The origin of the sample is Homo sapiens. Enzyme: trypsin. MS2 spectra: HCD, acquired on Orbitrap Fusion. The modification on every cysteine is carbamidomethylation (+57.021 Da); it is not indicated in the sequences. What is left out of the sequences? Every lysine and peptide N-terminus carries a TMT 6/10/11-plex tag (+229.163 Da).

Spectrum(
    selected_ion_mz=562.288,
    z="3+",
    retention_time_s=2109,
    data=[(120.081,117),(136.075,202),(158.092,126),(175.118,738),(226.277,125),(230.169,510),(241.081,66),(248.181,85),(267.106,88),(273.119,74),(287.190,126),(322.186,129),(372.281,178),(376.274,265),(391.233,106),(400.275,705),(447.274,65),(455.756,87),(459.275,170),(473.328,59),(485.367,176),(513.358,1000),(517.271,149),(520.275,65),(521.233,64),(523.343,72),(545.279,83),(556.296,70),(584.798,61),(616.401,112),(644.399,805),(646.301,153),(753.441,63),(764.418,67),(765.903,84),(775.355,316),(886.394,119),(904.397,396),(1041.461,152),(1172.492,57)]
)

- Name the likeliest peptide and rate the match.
  GLIMHEEENLDR
P(correct): 99%

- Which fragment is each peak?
  y1-NH3 at 158.092 | y1 at 175.118 | tag ion at 230.169 | internal-HE at 267.106 | y2-NH3 at 273.119 | b1 at 287.190 | a2 at 372.281 | b5(2+) at 391.233 | b2 at 400.275 | b6(2+) at 455.756 | a3 at 485.367 | b3 at 513.358 | y4 at 517.271 | b7(2+) at 520.275 | y8(2+) at 521.233 | b8(2+) at 584.798 | a4 at 616.401 | b4 at 644.399 | y6 at 775.355 | y7-H2O at 886.394 | y7 at 904.397 | y8 at 1041.461 | y9 at 1172.492

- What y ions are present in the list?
  y1, y4, y6, y7, y8 and y9.